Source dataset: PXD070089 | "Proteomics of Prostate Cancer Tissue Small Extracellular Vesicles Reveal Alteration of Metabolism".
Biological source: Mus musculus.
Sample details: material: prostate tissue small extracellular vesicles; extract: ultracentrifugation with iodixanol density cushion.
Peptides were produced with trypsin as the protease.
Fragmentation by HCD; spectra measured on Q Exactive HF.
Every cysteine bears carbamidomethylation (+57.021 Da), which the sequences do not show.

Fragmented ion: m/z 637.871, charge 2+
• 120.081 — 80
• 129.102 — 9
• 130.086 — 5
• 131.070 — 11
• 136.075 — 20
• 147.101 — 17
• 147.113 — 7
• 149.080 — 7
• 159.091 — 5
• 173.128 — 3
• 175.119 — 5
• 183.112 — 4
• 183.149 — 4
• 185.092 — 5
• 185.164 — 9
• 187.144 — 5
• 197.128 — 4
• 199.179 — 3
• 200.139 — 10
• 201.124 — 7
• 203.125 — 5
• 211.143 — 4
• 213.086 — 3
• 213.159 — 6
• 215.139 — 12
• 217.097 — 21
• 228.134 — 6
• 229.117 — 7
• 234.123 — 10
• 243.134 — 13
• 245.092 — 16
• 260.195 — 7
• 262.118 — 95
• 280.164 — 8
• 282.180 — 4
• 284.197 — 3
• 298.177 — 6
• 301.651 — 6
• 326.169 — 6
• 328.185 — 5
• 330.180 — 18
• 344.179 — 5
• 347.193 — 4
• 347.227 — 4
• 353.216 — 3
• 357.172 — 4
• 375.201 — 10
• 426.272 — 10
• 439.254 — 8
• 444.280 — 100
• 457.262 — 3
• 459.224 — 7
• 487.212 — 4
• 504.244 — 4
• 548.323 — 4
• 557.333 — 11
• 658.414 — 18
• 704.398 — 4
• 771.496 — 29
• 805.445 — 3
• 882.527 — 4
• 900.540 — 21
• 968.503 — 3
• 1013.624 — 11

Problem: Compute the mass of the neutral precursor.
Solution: Multiplying (m/z − 1.00728) by 2 gives a neutral mass of 1273.727 Da.

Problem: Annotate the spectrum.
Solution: imm. F at 120.081 | y(1)-H2O at 129.102 | y(1)-NH3 at 130.086 | y(1) at 147.113 | int(SL-CO) at 173.128 | int(SL-H2O) at 183.112 | int(IP-CO) at 183.149 | int(PS) at 185.092 | int(LT-CO) at 187.144 | int(LT-H2O) at 197.128 | int(NI-CO) at 200.139 | int(SL) at 201.124 | int(IP) at 211.143 | int(LT) at 215.139 | int(NI) at 228.134 | a(2) at 234.123 | int(IE) at 243.134 | b(2)-NH3 at 245.092 | y(2) at 260.195 | b(2) at 262.118 | int(IPS-H2O) at 280.164 | int(IPS) at 298.177 | int(ELT-H2O) at 326.169 | int(ELT) at 344.179 | y(3) at 347.227 | b(3) at 375.201 | y(4)-H2O at 426.272 | y(4) at 444.280 | int(IELT) at 457.262 | b(4)-NH3 at 487.212 | b(4) at 504.244 | y(6) at 658.414 | y(7) at 771.496 | y(8)-H2O at 882.527 | y(8) at 900.540 | y(9) at 1013.624

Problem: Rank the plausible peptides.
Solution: FNIELTIPSLK 99%

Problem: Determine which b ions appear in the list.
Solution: b2, b3 and b4.

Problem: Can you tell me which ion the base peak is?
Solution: The ion y(4) gives the peak at m/z 444.280; it corresponds to the last 4 residues (PSLK), charge 1+.

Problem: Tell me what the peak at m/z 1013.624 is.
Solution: m/z: 1013.624 | Ion: y(9) | Description: the last 9 residues (IELTIPSLK), charge 1+

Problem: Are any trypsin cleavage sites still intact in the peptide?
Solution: Zero.